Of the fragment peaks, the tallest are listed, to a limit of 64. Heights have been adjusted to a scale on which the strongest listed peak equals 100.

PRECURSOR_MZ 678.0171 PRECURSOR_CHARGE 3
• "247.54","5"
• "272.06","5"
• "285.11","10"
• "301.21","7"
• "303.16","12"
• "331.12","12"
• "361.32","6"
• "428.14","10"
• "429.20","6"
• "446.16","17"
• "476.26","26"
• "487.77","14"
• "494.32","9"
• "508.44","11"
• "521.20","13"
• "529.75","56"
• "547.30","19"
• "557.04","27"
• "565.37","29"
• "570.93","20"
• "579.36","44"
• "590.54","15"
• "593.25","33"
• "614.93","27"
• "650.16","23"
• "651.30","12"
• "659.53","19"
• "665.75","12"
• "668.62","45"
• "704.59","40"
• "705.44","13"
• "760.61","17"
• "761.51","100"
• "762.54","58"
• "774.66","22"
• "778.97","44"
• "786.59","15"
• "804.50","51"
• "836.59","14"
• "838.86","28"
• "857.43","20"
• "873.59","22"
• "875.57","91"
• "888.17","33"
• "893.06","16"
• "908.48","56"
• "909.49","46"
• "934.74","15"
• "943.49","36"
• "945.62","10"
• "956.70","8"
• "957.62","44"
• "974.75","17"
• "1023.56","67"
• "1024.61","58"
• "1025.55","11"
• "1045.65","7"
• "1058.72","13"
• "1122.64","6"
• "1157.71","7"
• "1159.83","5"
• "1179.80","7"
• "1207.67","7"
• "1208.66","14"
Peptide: (cam)-MNKTDLINAVAEQADLTK
Posterior probability: 65%
Neutral mass: 2031.029 Da
Explained peaks:
• "247.54","5" "?"
• "272.06","5" "?"
• "285.11","10" "b2-H2O"
• "301.21","7" "?"
• "303.16","12" "b2"
• "331.12","12" "?"
• "361.32","6" "y3"
• "428.14","10" "?"
• "429.20","6" "?"
• "446.16","17" "?"
• "476.26","26" "y4"
• "487.77","14" "y9^2"
• "494.32","9" "b8^2"
• "508.44","11" "?"
• "521.20","13" "?"
• "529.75","56" "b9^2"
• "547.30","19" "y5"
• "557.04","27" "?"
• "565.37","29" "?"
• "570.93","20" "?"
• "579.36","44" "b10^2"
• "590.54","15" "?"
• "593.25","33" "?"
• "614.93","27" "b11^2"
• "650.16","23" "?"
• "651.30","12" "?"
• "659.53","19" "?"
• "665.75","12" "?"
• "668.62","45" "?"
• "704.59","40" "?"
• "705.44","13" "?"
• "760.61","17" "b6"
• "761.51","100" "?"
• "762.54","58" "?"
• "774.66","22" "?"
• "778.97","44" "b14^2"
• "786.59","15" "?"
• "804.50","51" "y7"
• "836.59","14" "b15^2"
• "838.86","28" "?"
• "857.43","20" "?"
• "873.59","22" "b7"
• "875.57","91" "y8"
• "888.17","33" "?"
• "893.06","16" "b16^2"
• "908.48","56" "?"
• "909.49","46" "?"
• "934.74","15" "b17-H2O^2"
• "943.49","36" "b17^2"
• "945.62","10" "?"
• "956.70","8" "y9-H2O"
• "957.62","44" "?"
• "974.75","17" "y9"
• "1023.56","67" "?"
• "1024.61","58" "?"
• "1025.55","11" "?"
• "1045.65","7" "y10"
• "1058.72","13" "b9"
• "1122.64","6" "?"
• "1157.71","7" "b10"
• "1159.83","5" "y11"
• "1179.80","7" "?"
• "1207.67","7" "?"
• "1208.66","14" "?"

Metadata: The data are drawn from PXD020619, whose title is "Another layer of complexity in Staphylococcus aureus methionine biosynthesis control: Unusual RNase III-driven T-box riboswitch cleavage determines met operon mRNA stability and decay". In terms of species, the sample is from Staphylococcus aureus subsp. aureus str. Newman. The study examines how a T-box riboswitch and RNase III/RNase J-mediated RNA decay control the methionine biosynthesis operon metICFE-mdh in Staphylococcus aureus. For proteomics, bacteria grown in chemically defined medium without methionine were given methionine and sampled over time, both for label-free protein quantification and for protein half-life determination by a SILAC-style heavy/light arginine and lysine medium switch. Sample details: strain: Newman; material: cells; medium: chemically defined medium without methionine; treatment: methionine addition after methionine deprivation; dose: 10 mM methionine. The protease used was trypsin. The fragment scans are low resolution (about ±0.5 m/z).